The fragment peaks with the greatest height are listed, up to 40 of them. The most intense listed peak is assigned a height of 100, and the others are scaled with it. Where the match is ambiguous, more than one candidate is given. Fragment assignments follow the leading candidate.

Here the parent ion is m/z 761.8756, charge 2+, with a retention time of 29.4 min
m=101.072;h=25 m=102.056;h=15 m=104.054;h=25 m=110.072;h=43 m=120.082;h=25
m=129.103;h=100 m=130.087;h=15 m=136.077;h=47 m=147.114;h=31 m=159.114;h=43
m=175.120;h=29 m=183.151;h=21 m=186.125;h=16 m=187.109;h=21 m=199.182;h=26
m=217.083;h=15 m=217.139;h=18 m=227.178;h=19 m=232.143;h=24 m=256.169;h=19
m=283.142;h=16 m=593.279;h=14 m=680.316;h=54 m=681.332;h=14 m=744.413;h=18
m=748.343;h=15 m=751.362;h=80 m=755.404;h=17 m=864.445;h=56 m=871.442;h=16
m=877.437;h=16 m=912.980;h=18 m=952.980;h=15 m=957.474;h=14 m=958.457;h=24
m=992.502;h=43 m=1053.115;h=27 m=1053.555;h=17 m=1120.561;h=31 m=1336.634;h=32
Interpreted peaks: 101.072 immonium Q; 102.056 immonium E; 104.054 immonium M; 159.114 a2; 175.120 y1; 187.109 b2; 217.083 internal SE; 232.143 y2; 593.279 y5; 680.316 y6; 751.362 y7; 864.445 y8; 992.502 y9; 1120.561 y10; 1336.634 y12
What it could be:
* SVSEQQLASMMVGR	high
Mods: none
Molecular formula: C61H107N19O22S2
Monoisotopic mass: 1521.7279 Da
Share of listed intensity explained: 46%
Cleavages seen: 9 of 13
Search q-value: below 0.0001
Source protein: ABC transporter (DEACI_0589, A0A8S0W3B1)
Position in protein: 231-244
Protein's organism: Acididesulfobacillus acetoxydans
Neutral mass: 1521.737 Da
Residues the ladder does not order: S1-V2, S3-E4, M10-V12

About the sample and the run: Species: Acididesulfobacillus acetoxydans. Sample conditions: strain: DSM 29876; material: cells; medium: anoxic basal medium with glycerol and yeast extract; time: mid-exponential phase; treatment: nitrate as electron acceptor (20 mM nitrate). Digestion of the proteins employed trypsin. Acquisition details: instrument Orbitrap Exploris 480, fragmentation HCD.